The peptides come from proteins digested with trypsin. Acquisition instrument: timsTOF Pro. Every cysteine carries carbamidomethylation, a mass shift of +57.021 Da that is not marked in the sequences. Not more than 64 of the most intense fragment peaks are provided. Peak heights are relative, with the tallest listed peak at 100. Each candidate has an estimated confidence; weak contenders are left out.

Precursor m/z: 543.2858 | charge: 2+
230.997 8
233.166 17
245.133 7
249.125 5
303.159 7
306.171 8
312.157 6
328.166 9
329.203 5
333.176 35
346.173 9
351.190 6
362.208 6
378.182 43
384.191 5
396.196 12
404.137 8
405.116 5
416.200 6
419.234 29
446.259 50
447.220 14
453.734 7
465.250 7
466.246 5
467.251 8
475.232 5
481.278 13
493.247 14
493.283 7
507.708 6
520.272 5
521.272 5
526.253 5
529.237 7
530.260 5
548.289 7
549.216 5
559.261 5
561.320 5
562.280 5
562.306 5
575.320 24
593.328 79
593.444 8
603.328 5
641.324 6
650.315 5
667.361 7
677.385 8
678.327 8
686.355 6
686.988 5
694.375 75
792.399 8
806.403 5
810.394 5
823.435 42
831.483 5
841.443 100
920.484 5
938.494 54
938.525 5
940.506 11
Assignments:
333.176 → y3
446.259 → y4
593.328 → y5
694.375 → y6
841.443 → y7
938.494 → y8
493.247 → b4
575.320 → y5-H2O
823.435 → y7-H2O
920.484 → y8-H2O
475.232 → b4-H2O
792.399 → b7-H2O
465.250 → a4
249.125 → int. FT
328.166 → int. PFT-H2O
346.173 → int. PFT
362.208 → int. TFL
447.220 → int. FLGE
ID: FPFTFLGEK, probability 99%
PTMs: none
Elemental formula: C55H76N10O13
Error: -2.1 ppm
Intensity explained: 59%
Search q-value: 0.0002
Protein match: 72 kDa type IV collagenase (mmp2, A0A8D0AE46)